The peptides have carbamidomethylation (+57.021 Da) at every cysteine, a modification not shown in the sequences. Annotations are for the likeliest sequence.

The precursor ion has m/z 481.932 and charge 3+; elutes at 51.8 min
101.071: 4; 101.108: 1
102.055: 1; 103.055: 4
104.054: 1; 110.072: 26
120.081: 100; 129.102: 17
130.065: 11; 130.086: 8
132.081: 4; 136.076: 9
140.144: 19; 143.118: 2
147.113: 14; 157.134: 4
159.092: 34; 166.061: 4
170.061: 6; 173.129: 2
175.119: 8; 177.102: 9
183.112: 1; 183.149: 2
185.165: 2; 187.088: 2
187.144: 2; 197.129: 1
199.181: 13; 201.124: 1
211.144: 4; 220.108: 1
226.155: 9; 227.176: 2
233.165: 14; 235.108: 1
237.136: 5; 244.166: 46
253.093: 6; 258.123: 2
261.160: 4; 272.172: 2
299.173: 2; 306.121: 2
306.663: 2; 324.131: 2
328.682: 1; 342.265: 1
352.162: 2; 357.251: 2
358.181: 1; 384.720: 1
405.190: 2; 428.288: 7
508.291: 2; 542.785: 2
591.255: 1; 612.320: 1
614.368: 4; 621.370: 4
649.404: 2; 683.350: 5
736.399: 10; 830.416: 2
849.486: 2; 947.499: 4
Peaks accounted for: 147.113 [y(1)]; 244.166 [y(2)]; 357.251 [y(3)]; 428.288 [y(4)]; 614.368 [y(5)]; 947.499 [y(8)]; 542.785 [y(9)(2+)]; 261.160 [b(2)]; 612.320 [b(5)]; 306.663 [b(5)(2+)]; 683.350 [b(6)]; 830.416 [b(7)]; 129.102 [y(1)-H2O]; 130.086 [y(1)-NH3]; 226.155 [y(2)-H2O]; 299.173 [y(5)-NH3(2+)]; 233.165 [a(2)]; 183.149 [internal-LP-CO]; 211.144 [internal-LP]; 237.136 [internal-VH]; 253.093 [internal-HD]; 258.123 [internal-WA]; 324.131 [internal-HDA]; 352.162 [internal-VHD]; 405.190 [internal-AFW]; 101.108 [imm K]; 110.072 [imm H]; 120.081 [imm F]; 159.092 [imm W]
Possible identities:
1. FLVHDAFWALPK, probability 99%
Modified residues: none
Chemical formula: C73H102N16O15
Monoisotopic mass: 1442.7711 Da
Species: Mus musculus
Residues the ladder does not order: F1-L2

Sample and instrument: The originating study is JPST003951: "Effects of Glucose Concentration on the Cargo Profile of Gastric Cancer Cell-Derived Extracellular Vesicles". The sample originates from Mus musculus. Recorded for this sample: strain: GAN-KP gastric cancer cells; material: extracellular vesicles from conditioned medium. Proteins were proteolysed with trypsin. Acquisition instrument: Q Exactive.